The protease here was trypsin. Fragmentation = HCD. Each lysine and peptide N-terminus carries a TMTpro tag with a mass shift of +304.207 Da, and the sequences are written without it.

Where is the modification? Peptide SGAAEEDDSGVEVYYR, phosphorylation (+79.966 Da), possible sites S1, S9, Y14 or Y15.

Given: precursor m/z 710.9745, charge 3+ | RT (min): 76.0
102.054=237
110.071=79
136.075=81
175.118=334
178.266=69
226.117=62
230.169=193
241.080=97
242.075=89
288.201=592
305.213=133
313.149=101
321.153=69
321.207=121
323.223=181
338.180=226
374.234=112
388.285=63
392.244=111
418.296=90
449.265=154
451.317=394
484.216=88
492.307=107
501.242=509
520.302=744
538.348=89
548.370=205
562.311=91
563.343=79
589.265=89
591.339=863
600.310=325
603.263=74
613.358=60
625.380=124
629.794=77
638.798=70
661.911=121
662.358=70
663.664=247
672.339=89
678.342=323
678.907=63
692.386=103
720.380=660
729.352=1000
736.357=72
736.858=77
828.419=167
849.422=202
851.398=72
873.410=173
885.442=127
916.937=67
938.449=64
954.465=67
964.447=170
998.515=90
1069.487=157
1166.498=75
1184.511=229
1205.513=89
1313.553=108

Ion(s) y3+ at 501.242, y4+ at 600.310 and y5+ at 729.352: match for S9, no match for Y14. For y3+ at 501.242, y4+ at 600.310 and y5+ at 729.352, S9 gives a match and placement on Y15 gives none. The ion evidence from b3+ at 520.302, b4+ at 591.339 and b5+ at 720.380 matches a modified S9 and not a modification on S1. Assigned site S9: SGAAEEDDS(ph)GVEVYYR.

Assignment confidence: 0.99
Fragment ions:
Imm-E: 102.054
Imm-Y: 136.075
y1+: 175.118
whole tag: 305.213
y2-NH3+: 321.153
y2+: 338.180
b1+: 392.244
b2+: 449.265
y3-NH3+: 484.216
a3+: 492.307
y3+: 501.242
b3+: 520.302
a4+: 563.343
b4+: 591.339
y4+: 600.310
a5+: 692.386
b5+: 720.380
y5+: 729.352
y6+: 828.419
b6+: 849.422
y7+: 885.442
y8-H3PO4+: 954.465
b7+: 964.447
y9-H3PO4+: 1069.487
y10-H3PO4+: 1184.511
b10-H3PO4+: 1205.513
y11-H3PO4+: 1313.553